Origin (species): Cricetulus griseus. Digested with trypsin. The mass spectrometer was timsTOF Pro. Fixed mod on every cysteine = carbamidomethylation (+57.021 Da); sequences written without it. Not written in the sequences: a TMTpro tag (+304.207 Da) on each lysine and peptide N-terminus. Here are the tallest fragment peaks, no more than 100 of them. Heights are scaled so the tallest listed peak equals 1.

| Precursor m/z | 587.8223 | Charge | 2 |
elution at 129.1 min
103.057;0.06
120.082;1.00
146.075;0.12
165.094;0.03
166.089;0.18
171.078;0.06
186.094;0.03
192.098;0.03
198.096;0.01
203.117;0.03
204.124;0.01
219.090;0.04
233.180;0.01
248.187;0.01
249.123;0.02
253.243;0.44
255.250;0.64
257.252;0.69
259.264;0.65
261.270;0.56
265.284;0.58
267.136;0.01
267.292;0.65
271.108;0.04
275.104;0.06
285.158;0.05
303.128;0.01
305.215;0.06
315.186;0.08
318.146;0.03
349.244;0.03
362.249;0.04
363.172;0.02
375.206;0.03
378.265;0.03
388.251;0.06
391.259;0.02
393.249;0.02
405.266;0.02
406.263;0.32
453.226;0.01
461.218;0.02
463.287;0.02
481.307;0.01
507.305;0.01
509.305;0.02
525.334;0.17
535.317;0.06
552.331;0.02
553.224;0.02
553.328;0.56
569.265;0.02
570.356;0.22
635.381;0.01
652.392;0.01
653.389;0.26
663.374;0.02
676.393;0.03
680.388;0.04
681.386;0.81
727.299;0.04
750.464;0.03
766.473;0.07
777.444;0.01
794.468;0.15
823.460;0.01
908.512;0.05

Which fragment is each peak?
y1+ +F (166.089), y2+ +T (267.136), b1+ +T (406.263), b2+ +F (553.328), b3+ +Q (681.386), b4+ +I (794.468), b5+ +N (908.512), y2-H2O+ (249.123), b2-H2O+ (535.317), b3-H2O+ (663.374), b4-NH3+ (777.444), a1+ (378.265), a2+ (525.334), a3+ (653.389), a4+ (766.473), F immonium (120.082), intact tag (305.215)

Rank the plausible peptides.
TFQINTF
Posterior probability: 99%

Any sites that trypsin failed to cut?
No site was missed.

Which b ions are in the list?
b1, b2, b3, b4 and b5.

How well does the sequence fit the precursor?
Since the calculated m/z is 587.8250, the error works out to -4.6 ppm.

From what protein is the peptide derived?
Lysosome-associated membrane glycoprotein 2 (LAMP2, P49130), residues 342 to 348 (not unique: other genes encoding it, 1).